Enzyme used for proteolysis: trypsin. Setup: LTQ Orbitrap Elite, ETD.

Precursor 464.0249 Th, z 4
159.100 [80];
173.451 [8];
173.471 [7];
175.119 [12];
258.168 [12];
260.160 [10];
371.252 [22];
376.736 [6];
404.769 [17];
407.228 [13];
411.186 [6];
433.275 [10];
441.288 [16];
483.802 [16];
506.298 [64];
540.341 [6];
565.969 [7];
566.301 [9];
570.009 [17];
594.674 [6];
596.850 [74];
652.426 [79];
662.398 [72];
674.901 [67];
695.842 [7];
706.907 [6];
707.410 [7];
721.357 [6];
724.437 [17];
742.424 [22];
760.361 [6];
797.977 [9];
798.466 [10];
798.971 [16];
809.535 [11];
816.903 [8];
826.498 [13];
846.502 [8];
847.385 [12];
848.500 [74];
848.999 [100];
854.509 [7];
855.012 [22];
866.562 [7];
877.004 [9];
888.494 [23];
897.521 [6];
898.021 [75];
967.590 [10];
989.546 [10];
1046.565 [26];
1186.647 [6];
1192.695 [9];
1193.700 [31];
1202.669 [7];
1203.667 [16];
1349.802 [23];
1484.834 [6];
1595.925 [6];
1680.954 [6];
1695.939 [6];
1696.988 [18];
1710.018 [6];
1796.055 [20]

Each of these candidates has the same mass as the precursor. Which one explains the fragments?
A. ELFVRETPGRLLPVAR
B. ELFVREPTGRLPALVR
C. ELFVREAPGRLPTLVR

B
Matches (c and z ions) = 19 for A, 26 for B and 17 for C.

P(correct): 0.99
Explained peaks: 159.10: z(1)+, 175.12: y(1)+, 258.17: z(2)+, 260.16: c(2)+, 371.25: z(3)+, 404.77: z(7)++, 407.23: c(3)+, 433.28: z(8)++, 483.80: z(9)++, 506.30: c(4)+, 570.01: z(15)+++, 596.85: z(11)++, 652.43: z(6)+, 662.40: c(5)+, 674.90: z(12)++, 706.91: c(12)++, 707.41: c(12)++ isotope, 724.44: z(13)++, 742.42: c(13)++, 797.98: z(14)++, 798.97: c(14)++, 809.54: z(7)+H+, 848.50: c(15)++, 849.00: c(15)++ isotope, 854.51: z(15)++, 866.56: z(8)+H+, 888.49: c(7)+, 989.55: c(8)+, 1046.57: c(9)+, 1192.70: z(11)+, 1193.70: z(11)+H+, 1202.67: c(10)+, 1349.80: z(12)+H+, 1595.93: c(14)-H+